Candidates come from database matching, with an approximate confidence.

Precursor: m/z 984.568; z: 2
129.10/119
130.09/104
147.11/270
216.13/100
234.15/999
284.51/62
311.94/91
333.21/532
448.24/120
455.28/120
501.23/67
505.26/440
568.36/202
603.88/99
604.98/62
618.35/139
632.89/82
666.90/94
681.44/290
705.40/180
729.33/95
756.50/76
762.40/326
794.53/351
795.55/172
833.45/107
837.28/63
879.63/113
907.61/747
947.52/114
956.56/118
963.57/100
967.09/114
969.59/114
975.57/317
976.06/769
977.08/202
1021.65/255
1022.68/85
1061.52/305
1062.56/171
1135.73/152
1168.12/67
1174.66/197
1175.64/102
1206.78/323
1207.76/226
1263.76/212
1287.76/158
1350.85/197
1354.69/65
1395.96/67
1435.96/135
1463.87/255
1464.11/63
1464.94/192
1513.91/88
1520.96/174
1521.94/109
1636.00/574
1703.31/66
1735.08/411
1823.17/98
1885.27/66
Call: GLQRLLLINNAGSLGDVSK [almost certain, 99%]
PTMs: none | Elemental formula: C85H150N26O27 | Calculated mass: 1967.1164 Da | Protein match: Sepiapterin reductase (SPR, P35270) | Location: 91-109 | Stretches of unproven order: G1-R4
Fragment assignments: 234.15 = y2, 976.06 = prec-NH3++, 907.61 = b8, 333.21 = y3, 505.26 = y5, 794.53 = b7, 762.40 = y8, 975.57 = prec-H2O++, 1061.52 = y11, 681.44 = b6, 147.11 = y1, 1021.65 = b9, 1463.87 = b14, 1263.76 = b12, 568.36 = b5, 618.35 = y6, 455.28 = b4, 448.24 = y4, 129.10 = y1-H2O, 833.45 = y9, 130.09 = y1-NH3, 216.13 = y2-H2O, 603.88 = b11++, 666.90 = b13-H2O++

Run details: Sample organism: Homo sapiens. Enzymatic digestion was performed using trypsin. The experiment used HCD for fragmentation.